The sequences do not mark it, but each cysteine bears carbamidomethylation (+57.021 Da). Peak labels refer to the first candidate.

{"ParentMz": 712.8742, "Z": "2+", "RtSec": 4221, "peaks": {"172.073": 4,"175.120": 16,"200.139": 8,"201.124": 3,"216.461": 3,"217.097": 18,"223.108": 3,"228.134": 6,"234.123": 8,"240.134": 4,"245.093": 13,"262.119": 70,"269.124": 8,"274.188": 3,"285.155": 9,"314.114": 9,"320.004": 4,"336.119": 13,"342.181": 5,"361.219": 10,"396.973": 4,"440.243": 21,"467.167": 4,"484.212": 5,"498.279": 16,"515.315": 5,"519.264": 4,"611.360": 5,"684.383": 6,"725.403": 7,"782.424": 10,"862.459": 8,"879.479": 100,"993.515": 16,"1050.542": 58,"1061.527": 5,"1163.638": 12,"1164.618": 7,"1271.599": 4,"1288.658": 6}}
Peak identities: 172.073 = internal-GN; 175.120 = y1; 200.139 = internal-NI-CO; 228.134 = internal-NI; 234.123 = a2; 245.093 = b2-NH3; 262.119 = b2; 269.124 = internal-GNP; 274.188 = y2; 285.155 = internal-NIG; 361.219 = y3; 440.243 = y8²⁺; 498.279 = y4; 519.264 = internal-PGNIH; 611.360 = y5; 725.403 = y6; 782.424 = y7; 862.459 = y8-NH3; 879.479 = y8; 993.515 = y9; 1050.542 = y10; 1163.638 = y11
Peptide matches:
  FNIGNPGNIHSVR: 99%
PTMs: none; Bond coverage: 11 of 12; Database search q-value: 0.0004; Precursor neutral mass: 1423.734 Da; Cleavage: one end was not made by the enzyme; Order not shown by the fragments: F1-N2

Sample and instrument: The sample material stems from Cupriavidus metallidurans CH34. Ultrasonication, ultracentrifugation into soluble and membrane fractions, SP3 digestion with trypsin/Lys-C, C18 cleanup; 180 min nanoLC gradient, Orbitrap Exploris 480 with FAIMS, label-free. Sample conditions: medium: Tris-buffered mineral salt medium with sodium gluconate. Cleavage enzyme: trypsin. Peptides were fragmented with HCD and the spectra were recorded on Orbitrap Exploris 480.